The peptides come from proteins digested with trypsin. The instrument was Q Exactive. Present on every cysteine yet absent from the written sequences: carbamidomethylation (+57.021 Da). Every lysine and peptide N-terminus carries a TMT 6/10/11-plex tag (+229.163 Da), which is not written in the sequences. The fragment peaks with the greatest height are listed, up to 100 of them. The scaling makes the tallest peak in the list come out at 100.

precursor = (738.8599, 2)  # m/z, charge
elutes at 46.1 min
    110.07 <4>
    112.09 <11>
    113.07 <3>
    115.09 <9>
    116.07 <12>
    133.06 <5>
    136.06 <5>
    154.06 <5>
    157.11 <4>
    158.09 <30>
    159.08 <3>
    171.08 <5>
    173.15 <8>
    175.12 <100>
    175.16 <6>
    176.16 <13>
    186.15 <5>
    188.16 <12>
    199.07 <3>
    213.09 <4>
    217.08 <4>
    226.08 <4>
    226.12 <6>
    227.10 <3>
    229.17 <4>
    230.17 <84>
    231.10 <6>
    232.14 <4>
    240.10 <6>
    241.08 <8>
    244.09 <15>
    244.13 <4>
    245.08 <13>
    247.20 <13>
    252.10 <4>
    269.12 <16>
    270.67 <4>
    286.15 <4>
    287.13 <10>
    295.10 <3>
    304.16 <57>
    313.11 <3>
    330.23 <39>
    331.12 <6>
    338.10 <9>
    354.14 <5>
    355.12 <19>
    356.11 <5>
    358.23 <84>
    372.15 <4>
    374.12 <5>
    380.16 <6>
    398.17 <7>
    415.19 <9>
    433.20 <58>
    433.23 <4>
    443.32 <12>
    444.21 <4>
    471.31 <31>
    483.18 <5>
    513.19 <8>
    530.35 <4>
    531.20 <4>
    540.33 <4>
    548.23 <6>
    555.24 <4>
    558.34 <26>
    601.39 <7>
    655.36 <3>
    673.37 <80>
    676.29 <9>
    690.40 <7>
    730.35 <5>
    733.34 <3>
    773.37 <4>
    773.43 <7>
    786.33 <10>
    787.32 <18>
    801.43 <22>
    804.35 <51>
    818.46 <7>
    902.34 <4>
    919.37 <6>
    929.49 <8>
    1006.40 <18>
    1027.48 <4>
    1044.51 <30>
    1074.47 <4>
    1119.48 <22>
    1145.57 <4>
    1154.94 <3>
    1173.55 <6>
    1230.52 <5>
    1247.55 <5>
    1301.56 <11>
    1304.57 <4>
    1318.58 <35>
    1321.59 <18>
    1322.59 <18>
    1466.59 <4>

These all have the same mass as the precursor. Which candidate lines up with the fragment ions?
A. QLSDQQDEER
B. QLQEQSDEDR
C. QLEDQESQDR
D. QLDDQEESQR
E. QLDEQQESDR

Option A.

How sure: 0.99
Marked peaks: {"175.12": "y1", "304.16": "y2", "433.20": "y3", "548.23": "y4", "676.29": "y5", "804.35": "y6", "919.37": "y7", "1006.40": "y8", "1119.48": "y9", "358.23": "b1", "471.31": "b2", "558.34": "b3", "673.37": "b4", "801.43": "b5", "929.49": "b6", "1044.51": "b7", "1173.55": "b8", "157.11": "y1-H2O", "158.09": "y1-NH3", "286.15": "y2-H2O", "287.13": "y2-NH3", "415.19": "y3-H2O", "531.20": "y4-NH3", "786.33": "y6-H2O", "787.32": "y6-NH3", "902.34": "y7-NH3", "540.33": "b3-H2O", "655.36": "b4-H2O", "1027.48": "b7-NH3", "330.23": "a1", "443.32": "a2", "530.35": "a3", "773.43": "a5", "1145.57": "a8", "730.35": "prec-NH3++", "217.08": "internal DE-CO", "244.09": "internal DQ", "245.08": "internal DE", "313.11": "internal SDQ-H2O", "331.12": "internal SDQ", "356.11": "internal DEE-H2O", "372.15": "internal DQQ", "374.12": "internal DEE", "444.21": "internal LSDQ", "112.09": "imm(R-NH3)", "230.17": "tag ion"}